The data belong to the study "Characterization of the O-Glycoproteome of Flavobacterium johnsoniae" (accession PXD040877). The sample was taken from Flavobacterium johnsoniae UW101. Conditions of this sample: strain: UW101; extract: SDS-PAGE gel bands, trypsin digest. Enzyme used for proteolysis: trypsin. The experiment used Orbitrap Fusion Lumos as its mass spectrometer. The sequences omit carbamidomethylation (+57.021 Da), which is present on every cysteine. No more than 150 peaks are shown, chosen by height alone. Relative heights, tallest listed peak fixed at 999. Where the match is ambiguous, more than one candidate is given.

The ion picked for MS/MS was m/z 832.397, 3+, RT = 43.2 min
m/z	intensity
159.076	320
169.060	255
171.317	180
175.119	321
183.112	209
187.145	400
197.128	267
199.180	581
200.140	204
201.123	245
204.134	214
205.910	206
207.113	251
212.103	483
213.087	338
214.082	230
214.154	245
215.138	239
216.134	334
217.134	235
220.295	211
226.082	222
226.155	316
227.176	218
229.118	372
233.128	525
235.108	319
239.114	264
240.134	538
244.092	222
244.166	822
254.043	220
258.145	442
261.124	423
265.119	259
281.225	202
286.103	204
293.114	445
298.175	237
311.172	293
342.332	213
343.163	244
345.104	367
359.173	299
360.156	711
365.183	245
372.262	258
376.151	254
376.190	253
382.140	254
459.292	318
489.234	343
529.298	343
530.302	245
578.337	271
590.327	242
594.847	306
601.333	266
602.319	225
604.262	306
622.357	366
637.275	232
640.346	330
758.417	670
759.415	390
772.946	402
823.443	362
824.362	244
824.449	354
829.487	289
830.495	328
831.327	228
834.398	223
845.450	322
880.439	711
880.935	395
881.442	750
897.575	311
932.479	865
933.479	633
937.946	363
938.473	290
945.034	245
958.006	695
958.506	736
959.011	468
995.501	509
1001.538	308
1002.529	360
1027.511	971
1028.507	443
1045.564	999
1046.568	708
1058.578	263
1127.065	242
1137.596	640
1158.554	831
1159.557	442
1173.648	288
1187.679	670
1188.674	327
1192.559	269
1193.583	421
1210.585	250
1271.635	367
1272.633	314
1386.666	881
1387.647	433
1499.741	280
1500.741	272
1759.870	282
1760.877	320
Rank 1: VGTAYEDPYLDLMFEEYSKPK (0.99)
Modified residues: none | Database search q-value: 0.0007 | Protein's organism: Flavobacterium johnsoniae | Precursor neutral mass: 2494.169 Da | Order taken from the database: V1-T3, A4-E6, P8-Y9, P20-K21
Peak annotations: 226.155 y2-H2O, 240.134 b3-H2O, 244.166 y2, 258.145 b3, 311.172 b4-H2O, 360.156 int DLM, 372.262 y3, 376.151 int DPY, 459.292 y4, 489.234 int DPYL, 602.319 int PYLDL, 622.357 y5, 880.439 y7, 881.442 y7 M+1, 937.946 y15++, 1027.511 y8, 1028.507 y8 M+1, 1158.554 y9, 1159.557 y9 M+1, 1271.635 y10, 1272.633 y10 M+1, 1386.666 y11, 1499.741 y12, 1500.741 y12 M+1, 1759.870 y14, 1760.877 y14 M+1